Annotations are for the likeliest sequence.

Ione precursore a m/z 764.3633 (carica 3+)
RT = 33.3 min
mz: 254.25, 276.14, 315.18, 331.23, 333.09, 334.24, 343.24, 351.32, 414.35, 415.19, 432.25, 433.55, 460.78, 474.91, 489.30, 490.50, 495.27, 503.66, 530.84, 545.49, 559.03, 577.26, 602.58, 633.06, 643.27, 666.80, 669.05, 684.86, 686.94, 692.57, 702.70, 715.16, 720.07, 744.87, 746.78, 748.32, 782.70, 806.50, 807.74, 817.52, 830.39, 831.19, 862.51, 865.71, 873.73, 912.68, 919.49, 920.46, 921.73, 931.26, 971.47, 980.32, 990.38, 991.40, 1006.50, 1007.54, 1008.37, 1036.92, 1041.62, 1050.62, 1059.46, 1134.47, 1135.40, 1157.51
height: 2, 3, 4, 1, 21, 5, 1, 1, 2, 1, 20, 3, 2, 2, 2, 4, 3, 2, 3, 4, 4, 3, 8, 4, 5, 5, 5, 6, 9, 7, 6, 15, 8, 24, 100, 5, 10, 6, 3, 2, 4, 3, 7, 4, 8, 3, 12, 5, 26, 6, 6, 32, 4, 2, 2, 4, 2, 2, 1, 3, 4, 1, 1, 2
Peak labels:
- y(2), 276.14
- y(3), 333.09
- b(1), 343.24
- y(4)-H2O, 414.35
- y(4), 432.25
- b(2), 490.50
- y(5), 545.49
- b(10)-H3PO4++, 602.58
- y(11)++, 643.27
- y(12)++, 686.94
- b(11)++, 715.16
- b(6), 806.50
- b(13)++, 830.39
- y(8), 862.51
- b(7), 919.49
- b(7) isotope, 920.46
- b(15)-H2O++, 921.73
- b(16)++, 980.32
- y(10), 1157.51
Shortlist: {"(tmt)-LFSDGGLSQS(ph)QDDSIVGTR": "secure, 98%"}
Formula: C90[13C]4H153N25[15N]O38P | Error: -0.0 ppm | From protein: Rap guanine nucleotide exchange factor 6 (RAPGEF6, Q8TEU7) | Residues: 692-710 | Organism: Homo sapiens | Precursor neutral mass: 2290.068 Da | Order not fixed by the main ion series: S3-G6, S10-Q11, T18-R19

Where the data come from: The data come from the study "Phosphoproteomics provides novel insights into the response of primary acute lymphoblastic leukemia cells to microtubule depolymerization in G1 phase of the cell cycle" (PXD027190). Source species: Homo sapiens. Sample details: strain: ALL-5 primary acute lymphoblastic leukemia cells; material: cells (G1 phase, elutriated); health: acute lymphoblastic leukemia; medium: Iscove's Modified Dulbecco's Medium with supplements; extract: phosphopeptide enriched (TiO2 and Fe-NTA). The sample was digested using trypsin. Mass spectrometer: Orbitrap Fusion Lumos. MS2 resolution: low (0.5 m/z tolerance).